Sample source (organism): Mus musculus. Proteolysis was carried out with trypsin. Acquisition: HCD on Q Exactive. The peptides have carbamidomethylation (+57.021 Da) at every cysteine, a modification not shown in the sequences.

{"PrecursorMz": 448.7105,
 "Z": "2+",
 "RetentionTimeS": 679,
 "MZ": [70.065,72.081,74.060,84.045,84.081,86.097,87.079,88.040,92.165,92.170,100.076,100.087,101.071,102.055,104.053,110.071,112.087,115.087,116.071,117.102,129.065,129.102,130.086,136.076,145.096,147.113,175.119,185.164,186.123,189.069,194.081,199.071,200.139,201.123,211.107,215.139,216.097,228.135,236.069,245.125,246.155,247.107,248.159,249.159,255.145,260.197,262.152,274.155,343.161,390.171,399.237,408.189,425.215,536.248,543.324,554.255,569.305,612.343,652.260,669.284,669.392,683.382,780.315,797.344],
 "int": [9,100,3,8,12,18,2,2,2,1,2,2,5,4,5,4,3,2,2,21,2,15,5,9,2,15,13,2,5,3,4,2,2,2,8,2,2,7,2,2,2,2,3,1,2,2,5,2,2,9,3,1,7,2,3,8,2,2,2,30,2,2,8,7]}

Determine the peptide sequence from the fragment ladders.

For precursor m/z 448.7105 and charge 2+: neutral mass 895.406 Da.

y series, read from the C-terminus, beginning at water plus a proton (19.018):
y1 175.119: +156.101 = R
y2 262.152: +87.033 = S
y3 425.215: +163.063 = Y
y4 554.255: +129.040 = E
y5 669.284: +115.029 = D
y6 797.344: +128.060 = Q
MH+ - last y ion: 99.07 = V

Take a proton (1.007) as the start and read the b series from the N-terminus:
b2 228.135: +227.128 = a gap (could be A + R, or L/I + N, or Q + V, in either order)
b3 343.161: +115.026 = D

Peptide matched to the spectrum: VQDEYSR, computed mass 895.404 Da.

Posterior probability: 0.99
Fragment annotation:
ion	m/z
Imm-V	72.081
y5	669.284
y1	175.119
Imm-Y	136.076
y6-H2O(2+)	390.171
y6-NH3	780.315
y4	554.255
Imm-E-H2O	84.045
b2-NH3	211.107
y3	425.215
y6	797.344
b2	228.135
y2	262.152
Imm-Q	101.071
Imm-E	102.055
Imm-R-NH3	112.087
y5-NH3	652.260
y2-NH3	245.125
y4-H2O	536.248
Imm-D	88.040
b3	343.161
a2	200.139
y3-NH3	408.189